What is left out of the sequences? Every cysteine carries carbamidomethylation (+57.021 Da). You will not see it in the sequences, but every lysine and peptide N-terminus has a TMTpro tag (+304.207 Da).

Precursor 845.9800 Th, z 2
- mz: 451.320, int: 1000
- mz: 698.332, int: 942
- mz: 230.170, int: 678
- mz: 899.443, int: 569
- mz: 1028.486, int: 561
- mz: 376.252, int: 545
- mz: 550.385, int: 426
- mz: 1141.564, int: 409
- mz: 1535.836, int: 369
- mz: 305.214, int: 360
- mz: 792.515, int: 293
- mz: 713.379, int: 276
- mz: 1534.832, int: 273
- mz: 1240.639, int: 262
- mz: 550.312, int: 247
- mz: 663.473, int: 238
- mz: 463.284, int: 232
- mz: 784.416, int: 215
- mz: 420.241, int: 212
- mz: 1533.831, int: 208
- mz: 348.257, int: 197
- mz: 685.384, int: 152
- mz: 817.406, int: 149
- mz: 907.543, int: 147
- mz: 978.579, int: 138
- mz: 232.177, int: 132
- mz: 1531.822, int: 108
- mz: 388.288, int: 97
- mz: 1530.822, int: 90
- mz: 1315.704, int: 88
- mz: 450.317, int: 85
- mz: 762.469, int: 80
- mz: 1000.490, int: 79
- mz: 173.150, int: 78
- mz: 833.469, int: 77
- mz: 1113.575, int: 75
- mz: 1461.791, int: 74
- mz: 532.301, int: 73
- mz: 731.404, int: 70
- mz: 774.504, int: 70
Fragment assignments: 451.32 y1 +K | 550.39 y2 +V | 663.47 y3 +L | 792.52 y4 +E | 907.54 y5 +D | 978.58 y6 +A | 1315.70 y9 +SSY | 376.25 b1 +A | 463.28 b2 +S | 550.31 b3 +S | 713.38 b4 +Y | 784.42 b5 +A | 899.44 b6 +D | 1028.49 b7 +E | 1141.56 b8 +L | 1240.64 b9 +V | 774.50 y4-H2O | 532.30 b3-H2O | 348.26 a1 | 685.38 a4 | 1000.49 a7 | 1113.58 a8 | 305.21 tag ion
Peptide: ASSYADELVK
Reliability: 99%
Modified residues: only the fixed ones
Elemental formula: C63[13C]14H125N13[15N]4O24
Calculated mass: 1689.9434 Da
Error: +1.2 ppm
Intensity explained: 64%
Bonds covered: 9 of 9
Neutral mass: 1689.945 Da
Cleavage: one end was not made by the enzyme

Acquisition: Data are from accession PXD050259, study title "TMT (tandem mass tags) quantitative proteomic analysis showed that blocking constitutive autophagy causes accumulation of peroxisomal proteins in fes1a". Sampled organism(s): Arabidopsis thaliana. Proteins were subjected to digestion with trypsin. Peptides were fragmented with HCD and the spectra were recorded on Q Exactive HF.